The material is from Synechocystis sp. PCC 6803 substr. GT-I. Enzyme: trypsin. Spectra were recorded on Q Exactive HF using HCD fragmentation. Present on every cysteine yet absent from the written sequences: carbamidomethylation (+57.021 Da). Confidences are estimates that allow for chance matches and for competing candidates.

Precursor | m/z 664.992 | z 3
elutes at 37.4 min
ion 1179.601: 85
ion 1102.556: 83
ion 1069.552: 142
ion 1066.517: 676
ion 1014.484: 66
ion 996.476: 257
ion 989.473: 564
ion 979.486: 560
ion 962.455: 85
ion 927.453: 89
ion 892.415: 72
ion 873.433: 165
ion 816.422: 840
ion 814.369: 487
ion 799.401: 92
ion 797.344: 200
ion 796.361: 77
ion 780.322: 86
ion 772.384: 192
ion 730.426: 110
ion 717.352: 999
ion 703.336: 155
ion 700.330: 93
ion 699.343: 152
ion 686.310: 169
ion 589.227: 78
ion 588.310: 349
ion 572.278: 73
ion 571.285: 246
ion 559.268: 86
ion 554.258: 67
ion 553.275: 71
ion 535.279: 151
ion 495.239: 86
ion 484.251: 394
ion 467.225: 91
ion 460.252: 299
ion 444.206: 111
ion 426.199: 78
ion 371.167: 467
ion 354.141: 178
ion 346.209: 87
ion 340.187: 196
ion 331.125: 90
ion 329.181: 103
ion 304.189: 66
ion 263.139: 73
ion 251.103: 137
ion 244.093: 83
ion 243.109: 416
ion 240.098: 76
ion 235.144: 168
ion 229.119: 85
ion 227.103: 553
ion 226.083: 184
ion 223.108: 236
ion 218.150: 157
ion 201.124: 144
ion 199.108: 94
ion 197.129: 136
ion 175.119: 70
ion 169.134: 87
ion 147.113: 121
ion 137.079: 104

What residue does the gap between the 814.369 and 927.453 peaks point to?
It works out to 113.084, which fits leucine or isoleucine (L/I) (residue mass 113.084).

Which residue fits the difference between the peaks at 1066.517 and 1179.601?
The residue mass of leucine or isoleucine (L/I) is 113.084, which matches the gap of 113.084.

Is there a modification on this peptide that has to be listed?
No.

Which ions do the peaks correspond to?
147.113 → y1 +K
218.150 → y2 +A
346.209 → y3 +Q
460.252 → y4 +N
588.310 → y5 +Q
717.352 → y6 +E
816.422 → y7 +V
979.486 → y8 +Y
1066.517 → y9 +S
1179.601 → y10 +L
243.109 → b2 +NQ
371.167 → b3 +Q
484.251 → b4 +L
571.285 → b5 +S
686.310 → b6 +D
814.369 → b7 +Q
927.453 → b8 +L
1014.484 → b9 +S
201.124 → y2-NH3
329.181 → y3-NH3
699.343 → y6-H2O
700.330 → y6-NH3
799.401 → y7-NH3
962.455 → y8-NH3
703.336 → y12-NH3++
226.083 → b2-NH3
354.141 → b3-NH3
467.225 → b4-NH3
553.275 → b5-H2O
554.258 → b5-NH3
796.361 → b7-H2O
797.344 → b7-NH3
996.476 → b9-H2O
223.108 → SY-CO internal
229.119 → VE internal
235.144 → YV-CO internal
244.093 → DQ internal
251.103 → SY internal
263.139 → YV internal
331.125 → SDQ internal
444.206 → QLSD internal

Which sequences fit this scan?
NQQLSDQLSYVEQNQAK
Est. probability: 0.99
Looks chimeric with: PELPEVETVCR (2+), giving y1 175.119, b2 227.103, b3 340.187, y7 892.415, y8 989.473, y9 1102.556